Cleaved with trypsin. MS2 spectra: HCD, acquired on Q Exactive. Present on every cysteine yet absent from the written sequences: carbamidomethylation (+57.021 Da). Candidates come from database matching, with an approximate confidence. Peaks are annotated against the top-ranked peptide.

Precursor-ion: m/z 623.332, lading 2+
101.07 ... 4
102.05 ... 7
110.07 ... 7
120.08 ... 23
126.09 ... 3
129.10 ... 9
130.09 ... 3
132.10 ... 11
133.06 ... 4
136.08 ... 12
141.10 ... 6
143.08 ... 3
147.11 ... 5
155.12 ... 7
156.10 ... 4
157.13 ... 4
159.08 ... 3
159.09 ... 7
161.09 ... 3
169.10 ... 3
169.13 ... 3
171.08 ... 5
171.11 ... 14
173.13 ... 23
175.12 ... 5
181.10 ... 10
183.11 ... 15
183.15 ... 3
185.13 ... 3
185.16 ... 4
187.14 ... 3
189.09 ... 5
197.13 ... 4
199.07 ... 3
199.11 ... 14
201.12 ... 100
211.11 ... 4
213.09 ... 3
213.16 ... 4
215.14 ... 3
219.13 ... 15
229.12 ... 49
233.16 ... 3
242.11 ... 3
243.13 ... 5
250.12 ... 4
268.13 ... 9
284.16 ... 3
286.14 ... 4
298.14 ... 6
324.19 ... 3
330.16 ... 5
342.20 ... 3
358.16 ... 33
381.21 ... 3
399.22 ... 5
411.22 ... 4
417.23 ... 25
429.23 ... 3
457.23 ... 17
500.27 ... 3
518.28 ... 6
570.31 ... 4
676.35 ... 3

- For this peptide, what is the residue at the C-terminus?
  Leucine or isoleucine, i.e. L/I.

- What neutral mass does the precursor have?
  1244.649 Da, where the mass equals 2 times (m/z − 1.00728).

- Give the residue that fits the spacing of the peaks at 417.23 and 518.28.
  The gap amounts to 101.05; the matching residue is threonine (T) at residue mass 101.05.

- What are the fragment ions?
  132.10 y1 +L, 219.13 y2 +S, 417.23 y4 +PT, 518.28 y5 +T, 676.35 y7 +AS, 229.12 b2 +DL, 358.16 b3 +E, 457.23 b4 +V, 570.31 b5 +I, 399.22 y4-H2O, 500.27 y5-H2O, 211.11 b2-H2O, 201.12 a2, 330.16 a3, 429.23 a4, 157.13 IA-CO internal, 159.08 AS internal, 161.09 ST-CO internal, 171.08 ST-H2O internal, 171.11 TP-CO internal, 181.10 TP-H2O internal, 185.13 IA internal, 185.16 VI-CO internal, 189.09 ST internal, 199.11 TP internal, 213.16 VI internal, 215.14 LE-CO internal, 243.13 LE internal, 268.13 STP-H2O internal, 286.14 STP internal, 324.19 LEV-H2O internal, 342.20 LEV internal, 102.05 imm. E

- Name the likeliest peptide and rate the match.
  DLEVIASTPTSL (99%)

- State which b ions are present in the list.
  b2, b3, b4 and b5.

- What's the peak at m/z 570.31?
  The ion b5 accounts for m/z 570.31: the first 5 residues (DLEVI), charge 1+.

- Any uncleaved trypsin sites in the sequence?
  No, none.

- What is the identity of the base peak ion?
  The ion a2 gives the peak at m/z 201.12; it corresponds to the first 2 residues (DL), charge 1+, minus CO.